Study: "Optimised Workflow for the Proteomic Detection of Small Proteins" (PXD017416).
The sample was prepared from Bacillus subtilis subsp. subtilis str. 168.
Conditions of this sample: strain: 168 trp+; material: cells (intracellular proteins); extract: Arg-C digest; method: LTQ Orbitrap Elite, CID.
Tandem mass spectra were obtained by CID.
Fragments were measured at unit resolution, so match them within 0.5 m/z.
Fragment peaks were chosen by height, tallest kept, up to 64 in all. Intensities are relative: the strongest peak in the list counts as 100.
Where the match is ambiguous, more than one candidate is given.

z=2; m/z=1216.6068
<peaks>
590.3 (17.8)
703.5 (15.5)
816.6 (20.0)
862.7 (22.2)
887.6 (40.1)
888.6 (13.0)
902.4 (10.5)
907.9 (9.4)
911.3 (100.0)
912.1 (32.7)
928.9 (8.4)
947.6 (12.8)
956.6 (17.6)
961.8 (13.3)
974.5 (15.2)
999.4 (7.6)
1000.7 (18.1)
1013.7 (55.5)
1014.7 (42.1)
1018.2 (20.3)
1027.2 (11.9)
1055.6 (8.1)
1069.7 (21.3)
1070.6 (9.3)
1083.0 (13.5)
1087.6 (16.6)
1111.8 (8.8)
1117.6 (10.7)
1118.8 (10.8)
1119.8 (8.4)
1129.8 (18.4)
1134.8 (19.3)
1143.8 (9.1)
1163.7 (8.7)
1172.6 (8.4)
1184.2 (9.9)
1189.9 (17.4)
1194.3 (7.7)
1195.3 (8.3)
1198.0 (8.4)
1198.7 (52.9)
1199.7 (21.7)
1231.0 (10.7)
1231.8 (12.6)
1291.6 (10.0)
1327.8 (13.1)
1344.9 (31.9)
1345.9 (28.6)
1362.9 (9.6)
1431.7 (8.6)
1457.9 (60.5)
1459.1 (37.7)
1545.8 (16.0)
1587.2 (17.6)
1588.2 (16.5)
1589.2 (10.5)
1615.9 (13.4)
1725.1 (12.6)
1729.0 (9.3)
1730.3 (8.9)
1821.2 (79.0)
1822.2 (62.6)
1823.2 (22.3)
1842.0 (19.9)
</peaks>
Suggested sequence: YSQMTPHELNTEIALLSEKAR isolated at M+1
Match confidence: 90%
Modified residues: none
Formula: C105H171N29O35S
From protein: Uncharacterized protein YfhH (yfhH, O31576)
Organism: Bacillus subtilis
Measured neutral mass: 2431.199 Da (M+1 peak)
Explained peaks: 590.3 y5; 703.5 y6; 816.6 y7; 862.7 y15²⁺; 887.6 y8; 888.6 y8 iso1; 911.3 y16²⁺; 956.6 b8-H2O; 961.8 y17²⁺; 974.5 b8; 1000.7 y9; 1027.2 y18²⁺; 1069.7 b9-H2O; 1087.6 b9; 1111.8 y10-H2O; 1129.8 y10; 1134.8 y20²⁺; 1231.0 y11; 1327.8 y12-NH3; 1344.9 y12; 1345.9 y12 iso1; 1431.7 b12; 1457.9 y13; 1459.1 y13 iso1; 1587.2 y14; 1588.2 y14 iso1; 1615.9 b14; 1729.0 b15; 1821.2 y16; 1822.2 y16 iso1; 1842.0 b16